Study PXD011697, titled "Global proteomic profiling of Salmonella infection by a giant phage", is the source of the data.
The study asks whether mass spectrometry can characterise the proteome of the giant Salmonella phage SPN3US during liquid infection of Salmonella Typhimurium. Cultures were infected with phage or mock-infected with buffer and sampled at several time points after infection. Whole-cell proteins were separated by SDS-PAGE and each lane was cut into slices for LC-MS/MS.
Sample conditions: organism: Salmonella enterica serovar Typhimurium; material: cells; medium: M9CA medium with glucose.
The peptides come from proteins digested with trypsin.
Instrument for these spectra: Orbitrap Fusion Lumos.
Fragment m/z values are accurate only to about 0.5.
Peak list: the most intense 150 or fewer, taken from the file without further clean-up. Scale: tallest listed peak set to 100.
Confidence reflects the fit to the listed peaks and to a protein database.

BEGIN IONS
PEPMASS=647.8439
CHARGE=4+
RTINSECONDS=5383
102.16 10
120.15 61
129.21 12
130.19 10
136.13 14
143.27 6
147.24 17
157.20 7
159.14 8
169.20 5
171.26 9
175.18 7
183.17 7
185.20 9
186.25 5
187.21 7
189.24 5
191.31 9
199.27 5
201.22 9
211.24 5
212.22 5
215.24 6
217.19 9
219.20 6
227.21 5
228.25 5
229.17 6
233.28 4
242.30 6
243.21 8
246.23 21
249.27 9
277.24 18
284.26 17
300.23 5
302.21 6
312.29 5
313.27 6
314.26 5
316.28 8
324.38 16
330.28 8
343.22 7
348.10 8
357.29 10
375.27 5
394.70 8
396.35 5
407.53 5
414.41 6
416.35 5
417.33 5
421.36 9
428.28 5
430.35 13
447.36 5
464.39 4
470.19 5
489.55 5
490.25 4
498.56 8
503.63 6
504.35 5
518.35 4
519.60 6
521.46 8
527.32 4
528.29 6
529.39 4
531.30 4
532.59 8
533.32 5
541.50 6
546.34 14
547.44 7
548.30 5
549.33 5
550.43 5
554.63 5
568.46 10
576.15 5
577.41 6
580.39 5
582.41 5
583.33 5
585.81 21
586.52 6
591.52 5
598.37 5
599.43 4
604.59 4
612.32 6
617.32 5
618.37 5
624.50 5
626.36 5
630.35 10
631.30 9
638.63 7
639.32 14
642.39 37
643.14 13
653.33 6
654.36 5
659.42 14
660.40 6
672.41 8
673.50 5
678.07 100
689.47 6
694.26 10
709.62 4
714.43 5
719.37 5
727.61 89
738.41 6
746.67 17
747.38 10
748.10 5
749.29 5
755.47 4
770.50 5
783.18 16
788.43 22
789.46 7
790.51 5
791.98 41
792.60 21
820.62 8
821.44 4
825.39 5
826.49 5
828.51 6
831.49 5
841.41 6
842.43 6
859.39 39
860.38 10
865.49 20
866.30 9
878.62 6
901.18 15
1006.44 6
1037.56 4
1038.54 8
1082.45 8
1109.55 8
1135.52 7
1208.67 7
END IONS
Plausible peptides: {"SGK[+57.0215]SELEAFEVALENVRPTVEVK": "70%", "none of these": "30%"}
Precursor neutral mass: 2587.346 Da
Ions assigned:
120.15 F immonium
129.21 y1-H2O
147.24 y1
246.23 y2
302.21 a3
330.28 b3
357.29 y3-H2O
375.27 y3
417.33 b4
430.35 b8++
521.46 y9++
546.34 b5
547.44 b5 M+1
568.46 b10++
642.39 y11++
659.42 b6
660.40 b6 M+1
672.41 y6
673.50 y6 M+1
678.07 y12++
727.61 y13++
783.18 y14-H2O++
788.43 b7
789.46 b7 M+1
791.98 y14++
828.51 y7
859.39 b8
860.38 b8 M+1
865.49 y15++
901.18 y16++
1135.52 b10